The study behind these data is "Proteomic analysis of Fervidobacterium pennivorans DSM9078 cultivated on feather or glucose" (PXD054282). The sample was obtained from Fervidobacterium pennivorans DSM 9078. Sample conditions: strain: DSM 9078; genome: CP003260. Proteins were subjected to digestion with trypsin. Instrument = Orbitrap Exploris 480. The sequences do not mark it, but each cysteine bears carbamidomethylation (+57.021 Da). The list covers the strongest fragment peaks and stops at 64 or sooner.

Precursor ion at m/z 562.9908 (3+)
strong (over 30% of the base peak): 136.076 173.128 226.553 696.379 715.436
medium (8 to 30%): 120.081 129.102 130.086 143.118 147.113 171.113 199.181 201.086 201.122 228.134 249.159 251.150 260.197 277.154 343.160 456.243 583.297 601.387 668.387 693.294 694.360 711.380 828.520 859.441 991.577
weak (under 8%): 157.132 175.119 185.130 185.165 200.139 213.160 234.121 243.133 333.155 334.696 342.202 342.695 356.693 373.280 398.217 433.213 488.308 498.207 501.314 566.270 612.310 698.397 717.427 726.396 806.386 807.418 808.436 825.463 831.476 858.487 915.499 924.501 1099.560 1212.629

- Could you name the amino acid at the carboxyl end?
  K (lysine).

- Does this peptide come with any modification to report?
  Negative.

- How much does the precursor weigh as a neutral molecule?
  The expression (m/z − 1.00728) × 3 evaluates to 1685.951 Da.

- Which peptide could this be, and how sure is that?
  LHFQGIYINLDLLK [99%]

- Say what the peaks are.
  147.113 y1; 260.197 y2; 373.280 y3; 488.308 y4; 601.387 y5; 715.436 y6; 828.520 y7; 991.577 y8; 251.150 b2; 398.217 b3; 583.297 b5; 696.379 b6; 859.441 b7; 129.102 y1-18; 130.086 y1-17; 698.397 y6-17; 566.270 b5-17; 668.387 a6; 143.118 int(GI-28); 171.113 int(GI); 200.139 int(IN-28); 228.134 int(IN); 249.159 int(IY-28); 277.154 int(IY); 333.155 int(FQG); 342.202 int(LDL); 343.160 int(NLD); 456.243 int(INLD); 120.081 imm(F); 136.076 imm(Y)